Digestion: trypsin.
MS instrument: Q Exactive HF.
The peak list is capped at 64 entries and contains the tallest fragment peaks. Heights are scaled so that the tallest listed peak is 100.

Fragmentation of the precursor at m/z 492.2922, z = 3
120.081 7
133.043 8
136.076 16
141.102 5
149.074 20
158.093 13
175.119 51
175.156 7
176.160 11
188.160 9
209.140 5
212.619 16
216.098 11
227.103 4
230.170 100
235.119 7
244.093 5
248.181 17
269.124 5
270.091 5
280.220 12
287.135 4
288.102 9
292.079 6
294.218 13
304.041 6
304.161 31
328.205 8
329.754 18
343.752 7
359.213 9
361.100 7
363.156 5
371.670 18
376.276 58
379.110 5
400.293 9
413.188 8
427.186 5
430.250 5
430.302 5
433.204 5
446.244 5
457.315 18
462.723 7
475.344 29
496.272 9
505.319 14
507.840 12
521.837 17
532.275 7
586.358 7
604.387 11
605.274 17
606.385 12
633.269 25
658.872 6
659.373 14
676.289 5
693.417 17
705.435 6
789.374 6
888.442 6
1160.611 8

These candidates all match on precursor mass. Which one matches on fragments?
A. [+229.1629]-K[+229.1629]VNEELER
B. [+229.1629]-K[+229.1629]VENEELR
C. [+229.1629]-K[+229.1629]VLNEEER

The answer is C. Matches (b and y ions) = 7 for A, 5 for B and 12 for C.

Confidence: almost certain, 99%
Fragment matches: y1 +R (175.119) | y2 +E (304.161) | y3 +E (433.204) | y5 +NE (676.289) | y6 +L (789.374) | y7 +V (888.442) | b1^2+ +[+229.1629]-K[+229.1629] (294.218) | b2^2+ +V (343.752) | b3^2+ +L (400.293) | b4^2+ +N (457.315) | b5^2+ +E (521.837) | b6^2+ +E (586.358) | y1-NH3 (158.093) | y2-NH3 (287.135) | tag ion (230.170)